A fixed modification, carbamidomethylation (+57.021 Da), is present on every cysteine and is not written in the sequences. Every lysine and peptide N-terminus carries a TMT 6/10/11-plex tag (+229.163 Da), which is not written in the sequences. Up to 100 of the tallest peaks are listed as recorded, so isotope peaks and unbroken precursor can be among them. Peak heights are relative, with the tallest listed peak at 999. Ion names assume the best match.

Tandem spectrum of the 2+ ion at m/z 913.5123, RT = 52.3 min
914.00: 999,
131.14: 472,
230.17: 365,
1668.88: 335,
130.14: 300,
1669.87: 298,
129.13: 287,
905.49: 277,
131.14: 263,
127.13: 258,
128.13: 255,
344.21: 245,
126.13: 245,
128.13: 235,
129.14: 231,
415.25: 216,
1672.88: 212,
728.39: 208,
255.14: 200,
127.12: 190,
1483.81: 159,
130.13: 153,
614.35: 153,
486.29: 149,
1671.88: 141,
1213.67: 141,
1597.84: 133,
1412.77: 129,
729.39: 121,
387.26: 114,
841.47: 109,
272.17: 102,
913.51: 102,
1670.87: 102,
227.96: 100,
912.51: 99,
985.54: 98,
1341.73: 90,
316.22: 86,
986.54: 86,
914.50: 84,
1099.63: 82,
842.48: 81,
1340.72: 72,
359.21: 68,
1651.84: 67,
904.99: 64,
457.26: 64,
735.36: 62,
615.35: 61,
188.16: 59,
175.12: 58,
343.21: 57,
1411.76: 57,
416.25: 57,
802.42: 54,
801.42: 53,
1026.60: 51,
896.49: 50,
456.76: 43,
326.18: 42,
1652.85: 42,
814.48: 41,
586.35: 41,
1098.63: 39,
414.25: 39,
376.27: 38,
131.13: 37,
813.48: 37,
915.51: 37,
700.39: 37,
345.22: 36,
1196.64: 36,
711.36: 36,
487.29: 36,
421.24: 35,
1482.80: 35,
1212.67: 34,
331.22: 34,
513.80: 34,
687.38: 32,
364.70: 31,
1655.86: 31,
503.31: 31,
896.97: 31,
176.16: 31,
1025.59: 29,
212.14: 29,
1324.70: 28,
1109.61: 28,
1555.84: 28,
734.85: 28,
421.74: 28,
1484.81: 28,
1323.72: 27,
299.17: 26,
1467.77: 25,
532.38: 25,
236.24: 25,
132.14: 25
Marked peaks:
131.14: reporter ion
230.17: intact tag
130.14: reporter ion
129.13: reporter ion
131.14: reporter ion
127.13: reporter ion
128.13: reporter ion
344.21: b1
126.13: reporter ion
128.13: reporter ion
129.14: reporter ion
415.25: b2
728.39: b5
255.14: y2-NH3
127.12: reporter ion
1483.81: b13
130.13: reporter ion
614.35: b4
486.29: b3
1412.77: b12
729.39: b5+i
387.26: a2
841.47: b6
272.17: y2
913.51: parent(2+)
985.54: y10
1341.73: y13+i
316.22: a1
986.54: y10+i
842.48: b6+i
1340.72: y13
904.99: parent-NH3(2+)
615.35: b4+i
175.12: y1
343.21: y3
1411.76: y14
416.25: b2+i
802.42: y8+i
801.42: y8
896.49: y9-H2O
326.18: y3-NH3
586.35: a4
1098.63: y11
414.25: y4
131.13: reporter ion
813.48: a6
700.39: a5
345.22: b1+i
711.36: b5-NH3
487.29: b3+i
1482.80: y15
1212.67: y12
687.38: y7
1025.59: b8
1484.81: b13+i
299.17: internal NIA
132.14: reporter ion+i
Proposed peptide: NAAQNIALNSSVAAPR
Assignment confidence: high
Could also be: none
Calculated monoisotopic mass: 1825.0009 Da
Precursor error: +5.0 ppm
Explained intensity: 62%
Protein match: LD43819p (Dmel\CG1416, Q9V9Q4)
Species: Drosophila melanogaster
Observed mass: 1825.010 Da

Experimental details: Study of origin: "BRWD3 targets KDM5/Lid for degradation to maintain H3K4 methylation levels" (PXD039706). Species sampled: Drosophila melanogaster. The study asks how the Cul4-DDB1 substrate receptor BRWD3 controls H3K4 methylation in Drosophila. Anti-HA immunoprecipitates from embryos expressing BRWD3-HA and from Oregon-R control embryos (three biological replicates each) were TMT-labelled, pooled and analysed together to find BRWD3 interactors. The protease here was trypsin. Mass spectrometer Orbitrap Fusion, fragmentation HCD.